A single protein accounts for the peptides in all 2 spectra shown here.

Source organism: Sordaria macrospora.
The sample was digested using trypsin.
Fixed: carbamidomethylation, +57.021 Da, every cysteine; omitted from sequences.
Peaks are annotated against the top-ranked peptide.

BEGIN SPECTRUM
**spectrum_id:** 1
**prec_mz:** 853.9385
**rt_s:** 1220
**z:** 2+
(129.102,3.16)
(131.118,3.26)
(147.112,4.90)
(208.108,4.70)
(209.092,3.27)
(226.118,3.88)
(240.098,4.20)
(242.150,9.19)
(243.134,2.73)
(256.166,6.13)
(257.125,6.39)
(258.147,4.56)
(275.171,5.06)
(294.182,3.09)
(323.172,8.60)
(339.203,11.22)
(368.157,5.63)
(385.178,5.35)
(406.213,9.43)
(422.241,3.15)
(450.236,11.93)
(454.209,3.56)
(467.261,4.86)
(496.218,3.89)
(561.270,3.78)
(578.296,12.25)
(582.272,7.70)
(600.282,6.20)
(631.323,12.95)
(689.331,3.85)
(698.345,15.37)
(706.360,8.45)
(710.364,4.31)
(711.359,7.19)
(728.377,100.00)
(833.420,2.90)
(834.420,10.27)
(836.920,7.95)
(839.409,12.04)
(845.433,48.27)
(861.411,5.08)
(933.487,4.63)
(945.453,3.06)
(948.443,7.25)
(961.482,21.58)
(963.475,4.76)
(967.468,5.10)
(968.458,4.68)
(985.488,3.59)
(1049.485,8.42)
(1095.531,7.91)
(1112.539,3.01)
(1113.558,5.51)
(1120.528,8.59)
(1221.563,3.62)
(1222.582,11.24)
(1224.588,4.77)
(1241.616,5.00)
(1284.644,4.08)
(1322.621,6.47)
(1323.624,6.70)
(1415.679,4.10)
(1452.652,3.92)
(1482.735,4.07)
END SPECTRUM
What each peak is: [(147.112, "y1 +K"), (275.171, "y2 +Q"), (406.213, "y3 +M"), (631.323, "y5 +PQ"), (728.377, "y6 +P"), (226.118, "b2 +QP"), (339.203, "b3 +L"), (467.261, "b4 +Q"), (129.102, "y1-H2O"), (258.147, "y2-NH3"), (839.409, "y7-NH3"), (967.468, "y8-NH3"), (1095.531, "y9-NH3"), (208.108, "b2-H2O"), (209.092, "b2-NH3"), (450.236, "b4-NH3"), (578.296, "b5-NH3"), (833.420, "b7-H2O"), (961.482, "b8-H2O"), (1415.679, "b12-NH3"), (242.150, "internal-LQ"), (257.125, "internal-QQ"), (323.172, "internal-QPP"), (454.209, "internal-PPQM"), (582.272, "internal-PPQMQ")]
ID: QPLQQQQQPPQMQK - 99%

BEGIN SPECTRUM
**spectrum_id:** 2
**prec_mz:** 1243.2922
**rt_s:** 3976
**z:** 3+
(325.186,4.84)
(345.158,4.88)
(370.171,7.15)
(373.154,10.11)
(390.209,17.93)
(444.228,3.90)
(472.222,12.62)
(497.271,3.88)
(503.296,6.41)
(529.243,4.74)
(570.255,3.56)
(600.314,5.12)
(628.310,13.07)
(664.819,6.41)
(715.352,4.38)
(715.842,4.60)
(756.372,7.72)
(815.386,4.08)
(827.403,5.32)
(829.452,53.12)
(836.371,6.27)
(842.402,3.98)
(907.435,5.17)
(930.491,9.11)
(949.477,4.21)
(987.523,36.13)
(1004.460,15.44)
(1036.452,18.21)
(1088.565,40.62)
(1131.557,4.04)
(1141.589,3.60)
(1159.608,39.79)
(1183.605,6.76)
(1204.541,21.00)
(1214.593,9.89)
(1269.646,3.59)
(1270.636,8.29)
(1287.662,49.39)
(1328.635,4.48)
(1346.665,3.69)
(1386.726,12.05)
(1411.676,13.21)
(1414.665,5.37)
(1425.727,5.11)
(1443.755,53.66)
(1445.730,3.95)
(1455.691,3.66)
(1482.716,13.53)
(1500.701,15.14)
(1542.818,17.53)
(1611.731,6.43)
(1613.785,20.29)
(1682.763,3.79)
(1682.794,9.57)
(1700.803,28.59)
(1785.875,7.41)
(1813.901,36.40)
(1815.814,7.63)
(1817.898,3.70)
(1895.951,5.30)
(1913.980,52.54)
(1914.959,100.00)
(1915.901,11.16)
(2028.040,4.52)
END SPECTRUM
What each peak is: [(390.209, "y3 +SQR"), (503.296, "y4 +I"), (829.452, "y7 +PTQ"), (930.491, "y8 +T"), (987.523, "y9 +G"), (1088.565, "y10 +T"), (1159.608, "y11 +A"), (1287.662, "y12 +Q"), (1386.726, "y13 +V"), (1443.755, "y14 +G"), (1542.818, "y15 +V"), (1817.898, "y18 +SGM"), (1914.959, "y19 +P"), (2028.040, "y20 +I"), (570.255, "b6"), (1036.452, "b10"), (1204.541, "b12 +PA"), (1414.665, "b14 +PI"), (815.386, "b16 2+ +NT"), (1700.803, "b17 +A"), (1813.901, "b18 +I"), (907.435, "b18 2+"), (1141.589, "y11-H2O"), (1269.646, "y12-H2O"), (1270.636, "y12-NH3"), (1425.727, "y14-H2O"), (949.477, "y19-NH3 2+"), (1611.731, "b16-H2O"), (1682.794, "b17-H2O"), (842.402, "b17-NH3 2+"), (325.186, "internal-PIN"), (345.158, "internal-GMVG"), (370.171, "internal-PGSQ"), (373.154, "internal-PSGM"), (472.222, "internal-PSGMV"), (497.271, "internal-PINTA"), (529.243, "internal-PSGMVG")]
ID: AEPGSQPTHMPAPINTAIPSGMVGVQATGTPTQISQR - 99%

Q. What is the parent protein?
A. Transcription initiation factor TFIID subunit 12 domain-containing protein (SMACR_03663, A0A8S9A2R1).

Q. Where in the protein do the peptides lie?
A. QPLQQQQQPPQMQK (187-200), AEPGSQPTHMPAPINTAIPSGMVGVQATGTPTQISQR (566-602).

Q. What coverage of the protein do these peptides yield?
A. 51 out of 847 residues (6%).